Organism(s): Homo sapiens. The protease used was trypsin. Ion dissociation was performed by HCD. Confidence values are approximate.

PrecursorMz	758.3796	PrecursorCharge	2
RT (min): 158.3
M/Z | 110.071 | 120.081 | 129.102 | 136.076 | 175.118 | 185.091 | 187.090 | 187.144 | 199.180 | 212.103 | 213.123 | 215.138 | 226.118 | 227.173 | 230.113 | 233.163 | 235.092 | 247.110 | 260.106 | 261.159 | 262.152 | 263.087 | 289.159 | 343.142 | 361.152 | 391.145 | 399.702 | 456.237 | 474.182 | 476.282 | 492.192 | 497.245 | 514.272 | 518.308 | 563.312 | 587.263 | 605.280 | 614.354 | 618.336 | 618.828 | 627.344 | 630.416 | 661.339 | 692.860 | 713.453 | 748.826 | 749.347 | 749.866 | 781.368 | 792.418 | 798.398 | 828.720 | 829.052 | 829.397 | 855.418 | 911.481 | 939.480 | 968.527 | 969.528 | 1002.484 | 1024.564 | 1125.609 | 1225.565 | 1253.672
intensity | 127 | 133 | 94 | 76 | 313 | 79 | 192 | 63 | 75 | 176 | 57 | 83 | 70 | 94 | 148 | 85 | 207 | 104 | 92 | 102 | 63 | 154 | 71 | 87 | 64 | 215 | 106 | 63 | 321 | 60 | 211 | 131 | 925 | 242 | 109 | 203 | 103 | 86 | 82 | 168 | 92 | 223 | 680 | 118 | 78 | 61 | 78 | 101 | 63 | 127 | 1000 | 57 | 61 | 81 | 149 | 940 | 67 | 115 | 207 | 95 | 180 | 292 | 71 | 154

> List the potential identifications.
MMQTILHFPQNR 0.99

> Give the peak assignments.
  798.40 y(6)
  911.48 y(7)
  514.27 y(4)
  661.34 y(5)
  474.18 b(4)-18
  175.12 y(1)
  1125.61 y(9)
  391.15 b(3)
  492.19 b(4)
  235.09 a(2)
  587.26 b(5)-18
  1024.56 y(8)
  212.10 QT-18 internal
  618.83 y(10)-17(2+)
  263.09 b(2)
  1253.67 y(10)
  855.42 b(7)
  230.11 QT internal
  120.08 F immonium
  497.25 y(4)-17
  110.07 H immonium
  692.86 y(11)(2+)
  563.31 y(9)(2+)
  399.70 y(6)(2+)
  605.28 b(5)
  749.87 p-17(2+)
  1002.48 b(8)
  227.17 IL internal
  260.11 MQ internal
  627.34 y(10)(2+)
  343.14 MQT-18 internal
  215.14 TI internal
  618.34 y(10)-18(2+)
  199.18 IL-28 internal
  289.16 y(2)
  226.12 PQ internal
  361.15 MQT internal
  781.37 y(6)-17
  187.14 TI-28 internal

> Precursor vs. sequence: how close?
The error is -2.6 ppm relative to the theoretical m/z of 758.3816.

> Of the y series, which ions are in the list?
y1, y2, y4, y5, y6, y7, y8, y9, y10 and y11.

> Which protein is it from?
Nucleolar pre-ribosomal-associated protein 1 (URB1, O60287), residues 1602 to 1613.

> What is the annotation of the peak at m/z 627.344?
You are looking at y(10)(2+) at m/z 627.344, which corresponds to the last 10 residues (QTILHFPQNR), charge 2+.